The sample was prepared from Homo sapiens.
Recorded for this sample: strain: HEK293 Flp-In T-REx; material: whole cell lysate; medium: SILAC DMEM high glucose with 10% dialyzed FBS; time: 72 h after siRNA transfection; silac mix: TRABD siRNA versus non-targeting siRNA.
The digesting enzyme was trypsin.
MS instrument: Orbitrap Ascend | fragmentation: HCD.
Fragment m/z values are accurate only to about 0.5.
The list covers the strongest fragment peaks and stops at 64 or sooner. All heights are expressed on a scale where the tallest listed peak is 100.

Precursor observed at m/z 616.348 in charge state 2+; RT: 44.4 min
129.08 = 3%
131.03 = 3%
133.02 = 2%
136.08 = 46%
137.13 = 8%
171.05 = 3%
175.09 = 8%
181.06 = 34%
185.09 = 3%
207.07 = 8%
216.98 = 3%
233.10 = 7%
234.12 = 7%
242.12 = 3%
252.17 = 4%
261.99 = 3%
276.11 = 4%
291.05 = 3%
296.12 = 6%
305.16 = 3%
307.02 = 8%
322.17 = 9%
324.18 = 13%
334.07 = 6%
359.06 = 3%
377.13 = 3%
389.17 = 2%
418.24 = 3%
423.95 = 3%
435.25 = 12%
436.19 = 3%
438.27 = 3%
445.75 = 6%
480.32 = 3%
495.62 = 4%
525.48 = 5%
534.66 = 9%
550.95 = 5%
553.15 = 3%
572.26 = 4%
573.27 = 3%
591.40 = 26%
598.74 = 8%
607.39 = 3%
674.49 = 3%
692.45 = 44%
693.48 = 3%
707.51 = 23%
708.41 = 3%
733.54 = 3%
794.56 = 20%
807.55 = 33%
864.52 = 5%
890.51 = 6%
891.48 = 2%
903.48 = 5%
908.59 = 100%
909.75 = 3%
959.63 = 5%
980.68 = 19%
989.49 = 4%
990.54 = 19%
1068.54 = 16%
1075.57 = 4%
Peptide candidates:
- DK[Label:13C(6)15N(2)]WSPALQIR[Label:13C(6)15N(4)] (25%)
Precursor neutral mass: 1230.681 Da
Fragment annotation: y6 707.51 | y7 794.56 | y8 980.68 | b2-H2O 234.12 | b4 525.48 | b2 252.17 | b3 438.27 | y1 185.09 | y6+i 708.41